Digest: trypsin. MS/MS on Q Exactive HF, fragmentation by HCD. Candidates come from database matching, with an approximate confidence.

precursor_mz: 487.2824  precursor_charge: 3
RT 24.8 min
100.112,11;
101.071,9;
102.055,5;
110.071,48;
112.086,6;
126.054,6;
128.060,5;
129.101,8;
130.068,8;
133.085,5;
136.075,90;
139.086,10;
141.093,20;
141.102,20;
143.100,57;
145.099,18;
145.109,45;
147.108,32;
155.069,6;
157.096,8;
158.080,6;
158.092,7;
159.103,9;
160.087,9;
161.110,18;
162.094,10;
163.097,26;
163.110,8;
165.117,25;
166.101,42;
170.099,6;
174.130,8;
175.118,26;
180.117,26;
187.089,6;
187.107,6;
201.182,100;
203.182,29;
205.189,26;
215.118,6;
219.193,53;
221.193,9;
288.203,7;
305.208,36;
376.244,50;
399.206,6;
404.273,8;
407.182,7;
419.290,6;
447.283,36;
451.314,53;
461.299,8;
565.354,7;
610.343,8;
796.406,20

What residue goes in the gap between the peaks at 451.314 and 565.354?
Observed 114.040, residue mass 114.043, matched to asparagine (N).

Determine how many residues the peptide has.
The peptide has 8 residues.

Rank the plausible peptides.
* [+304.2054]-AAYADVNK[+304.2054] 0.99

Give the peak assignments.
136.075 is Y immonium, 305.208 is whole tag, 376.244 is b1, 419.290 is a2, 447.283 is b2, 451.314 is y1, 565.354 is y2, 610.343 is b3, 796.406 is b5